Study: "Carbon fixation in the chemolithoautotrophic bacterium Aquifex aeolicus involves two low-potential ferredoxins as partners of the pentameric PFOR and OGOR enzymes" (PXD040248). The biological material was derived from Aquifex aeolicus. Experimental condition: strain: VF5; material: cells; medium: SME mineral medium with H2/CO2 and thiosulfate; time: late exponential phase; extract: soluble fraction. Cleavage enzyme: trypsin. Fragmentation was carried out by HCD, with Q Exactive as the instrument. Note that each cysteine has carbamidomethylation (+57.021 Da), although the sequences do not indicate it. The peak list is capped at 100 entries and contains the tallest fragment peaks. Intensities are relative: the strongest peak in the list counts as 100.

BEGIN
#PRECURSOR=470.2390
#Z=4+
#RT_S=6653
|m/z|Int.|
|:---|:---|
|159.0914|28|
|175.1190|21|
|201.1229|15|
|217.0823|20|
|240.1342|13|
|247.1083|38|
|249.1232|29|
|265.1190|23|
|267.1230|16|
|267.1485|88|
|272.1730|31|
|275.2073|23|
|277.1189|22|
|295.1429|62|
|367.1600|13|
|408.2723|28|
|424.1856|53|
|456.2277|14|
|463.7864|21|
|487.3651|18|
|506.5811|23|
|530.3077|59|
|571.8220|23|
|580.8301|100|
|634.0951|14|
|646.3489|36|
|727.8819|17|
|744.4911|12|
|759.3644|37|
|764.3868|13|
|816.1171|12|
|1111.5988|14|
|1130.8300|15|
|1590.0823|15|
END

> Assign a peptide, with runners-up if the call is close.
FFEYMTDEAKEVIKK, 0.99

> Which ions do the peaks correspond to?
m/z 275.2073: y2 +KK
m/z 487.3651: y4 +VI
m/z 744.4911: y6 +KE
m/z 408.2723: y7^2 +A
m/z 530.3077: y9^2 +DE
m/z 580.8301: y10^2 +T
m/z 646.3489: y11^2 +M
m/z 727.8819: y12^2 +Y
m/z 295.1429: b2 +FF
m/z 424.1856: b3 +E
m/z 463.7864: y8-H2O^2
m/z 571.8220: y10-H2O^2
m/z 267.1485: a2
m/z 217.0823: int TD
m/z 249.1232: int FE-CO
m/z 277.1189: int FE

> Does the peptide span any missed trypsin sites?
2, namely after K10 and K14.

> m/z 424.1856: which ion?
mz=424.1856; ion=b3; description=the first 3 residues (FFE), charge 1+

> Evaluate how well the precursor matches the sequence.
Theoretical m/z = 470.2393, thus error = -0.6 ppm.

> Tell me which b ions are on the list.
b2 and b3.